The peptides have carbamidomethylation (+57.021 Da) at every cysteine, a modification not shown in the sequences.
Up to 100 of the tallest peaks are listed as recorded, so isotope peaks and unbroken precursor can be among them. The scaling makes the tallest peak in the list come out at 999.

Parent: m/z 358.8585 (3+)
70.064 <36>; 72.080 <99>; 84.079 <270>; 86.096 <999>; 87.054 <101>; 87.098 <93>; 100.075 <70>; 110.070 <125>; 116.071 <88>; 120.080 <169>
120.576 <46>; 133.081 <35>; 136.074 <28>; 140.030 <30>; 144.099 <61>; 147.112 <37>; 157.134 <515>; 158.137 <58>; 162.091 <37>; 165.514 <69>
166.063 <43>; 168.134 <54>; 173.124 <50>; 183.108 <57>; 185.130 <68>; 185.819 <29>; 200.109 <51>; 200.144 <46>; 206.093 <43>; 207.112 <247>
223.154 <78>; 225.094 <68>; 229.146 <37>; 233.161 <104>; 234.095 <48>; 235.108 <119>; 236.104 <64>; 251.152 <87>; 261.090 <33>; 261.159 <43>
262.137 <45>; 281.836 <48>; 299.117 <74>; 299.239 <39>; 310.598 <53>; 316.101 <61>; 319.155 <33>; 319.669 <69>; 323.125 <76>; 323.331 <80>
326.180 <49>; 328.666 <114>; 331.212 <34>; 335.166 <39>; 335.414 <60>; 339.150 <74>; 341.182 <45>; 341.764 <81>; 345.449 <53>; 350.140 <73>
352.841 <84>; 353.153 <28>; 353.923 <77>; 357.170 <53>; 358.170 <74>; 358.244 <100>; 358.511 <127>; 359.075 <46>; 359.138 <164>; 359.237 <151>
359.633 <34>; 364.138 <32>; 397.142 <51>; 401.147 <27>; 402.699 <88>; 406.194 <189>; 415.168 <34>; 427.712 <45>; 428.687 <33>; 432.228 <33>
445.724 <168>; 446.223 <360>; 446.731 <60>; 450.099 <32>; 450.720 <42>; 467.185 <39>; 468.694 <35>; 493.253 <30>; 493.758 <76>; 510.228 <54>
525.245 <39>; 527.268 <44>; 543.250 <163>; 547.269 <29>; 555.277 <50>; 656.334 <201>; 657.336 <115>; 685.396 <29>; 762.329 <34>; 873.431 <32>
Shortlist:
1. AISFLHSGDK - very strong, 98%
Elemental formula: C48H75N13O15
Monoisotopic mass: 1073.5506 Da
Share of listed intensity explained: 39%
Cleavages seen: 7 of 9
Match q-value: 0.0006
Order not fixed by the main ion series: A1-I2, S3-F4
Annotation:
86.096 → L/I immonium
87.098 → L/I immonium 13C
110.070 → H immonium
120.080 → F immonium
147.112 → y1
157.134 → a2
158.137 → a2 13C
185.130 → b2
262.137 → y2
319.155 → y3
319.669 → y6-18^2
326.180 → b6-18^2
328.666 → y6^2
397.142 → internal HSGD
406.194 → y4
445.724 → y8^2
493.253 → y9-18^2
493.758 → y9-17^2
525.245 → y5-18
543.250 → y5
656.334 → y6
657.336 → y6 13C

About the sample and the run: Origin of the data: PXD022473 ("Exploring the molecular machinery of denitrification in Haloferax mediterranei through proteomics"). Derived from Haloferax mediterranei ATCC 33500. Recorded for this sample: strain: R-4 (ATCC 33500); material: membrane fraction (detergent micelles); genotype: wild type; treatment: anaerobic with 50 mM nitrate (denitrifying); time: 6 days anaerobic incubation; medium: 20% salt water with 0.5% yeast extract; extract: Triton X-100 solubilised membrane proteins; method: reversed-phase peptide LC, positive ESI QTOF, Auto MS/MS. Peptides were generated by digestion with trypsin. Fragmentation | CID.